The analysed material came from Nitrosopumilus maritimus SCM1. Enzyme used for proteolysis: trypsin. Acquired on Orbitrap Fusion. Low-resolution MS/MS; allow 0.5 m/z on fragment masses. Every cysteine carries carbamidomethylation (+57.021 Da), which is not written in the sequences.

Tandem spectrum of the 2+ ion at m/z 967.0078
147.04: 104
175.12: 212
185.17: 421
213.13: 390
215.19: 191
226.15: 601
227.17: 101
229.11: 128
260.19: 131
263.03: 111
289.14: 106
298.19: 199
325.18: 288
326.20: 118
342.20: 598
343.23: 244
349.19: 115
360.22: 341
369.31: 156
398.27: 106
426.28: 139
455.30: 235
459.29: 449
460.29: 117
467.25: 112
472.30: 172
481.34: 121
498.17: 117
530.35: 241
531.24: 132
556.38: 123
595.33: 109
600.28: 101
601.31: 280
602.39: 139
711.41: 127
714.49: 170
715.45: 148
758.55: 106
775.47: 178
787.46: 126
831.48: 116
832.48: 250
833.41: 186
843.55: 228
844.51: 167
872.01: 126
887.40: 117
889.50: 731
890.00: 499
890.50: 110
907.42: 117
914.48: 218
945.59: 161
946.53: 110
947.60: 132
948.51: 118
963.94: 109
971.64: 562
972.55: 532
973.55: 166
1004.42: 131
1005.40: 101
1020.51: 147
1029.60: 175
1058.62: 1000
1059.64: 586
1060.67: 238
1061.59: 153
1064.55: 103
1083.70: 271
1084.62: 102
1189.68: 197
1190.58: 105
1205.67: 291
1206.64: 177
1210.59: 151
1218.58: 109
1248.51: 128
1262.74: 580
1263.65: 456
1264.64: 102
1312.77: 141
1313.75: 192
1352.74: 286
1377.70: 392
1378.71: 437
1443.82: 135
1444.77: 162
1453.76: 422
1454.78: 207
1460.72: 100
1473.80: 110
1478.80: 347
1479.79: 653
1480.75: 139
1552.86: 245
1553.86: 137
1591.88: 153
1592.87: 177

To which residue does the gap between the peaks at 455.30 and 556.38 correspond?
Here the gap is 101.08, a match for threonine (T) with its residue mass of 101.05.

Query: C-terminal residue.
That is arginine (R).

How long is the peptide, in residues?
It has 19 residues.

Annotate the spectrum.
ion	m/z
y(1)	175.12
y(2)	289.14
y(3)	360.22
y(4)	459.29
y(5)	530.35
y(6)	601.31
y(7)	714.49
y(8)	843.55
y(9)	914.48
y(10)	971.64
y(11)	1058.62
y(12)	1205.67
y(13)	1262.74
y(14)	1377.70
y(15)	1478.80
y(16)	1591.88
b(2)	213.13
b(3)	342.20
b(4)	455.30
b(5)	556.38
y(15)-H2O	1460.72
a(2)	185.17
y(4) isotope	460.29
y(6) isotope	602.39
y(11) isotope	1059.64
y(12) isotope	1206.64
y(13) isotope	1263.65
y(16) isotope	1592.87

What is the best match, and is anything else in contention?
LVELTDGFSGAEIAAVANR 99%

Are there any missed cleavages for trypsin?
None.